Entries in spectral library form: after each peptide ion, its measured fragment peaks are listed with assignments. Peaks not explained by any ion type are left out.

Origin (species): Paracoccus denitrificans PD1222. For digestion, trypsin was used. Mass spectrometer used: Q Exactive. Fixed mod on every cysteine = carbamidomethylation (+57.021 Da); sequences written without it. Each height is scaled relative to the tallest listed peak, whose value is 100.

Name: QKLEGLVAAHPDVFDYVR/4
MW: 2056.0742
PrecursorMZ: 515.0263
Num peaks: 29
143.1183 11 int. GL-CO
171.1130 5 int. GL
175.1195 29 y1
181.1088 6 int. AH-CO
209.1037 14 int. AH
213.0874 12 int. PD
239.1502 5 b2-H2O
240.1344 15 b2-NH3
257.1613 9 b2
274.1873 5 y2
280.1410 36 int. AAH
300.1560 6 int. LEG
353.2193 11 b3-NH3
379.2085 12 int. VAAH
437.2519 33 y3
482.2627 3 b4-NH3
505.7480 5 y8++
539.2865 4 b5-NH3
552.2762 27 y4
574.2766 5 y9++
621.8279 4 b12-NH3++
645.3176 23 y11++
651.3853 16 b6-H2O
669.3938 4 b6
694.8517 19 y12++
699.3452 10 y5
798.4146 14 y6
913.4332 10 y7
1010.4932 100 y8
ID confidence: 0.99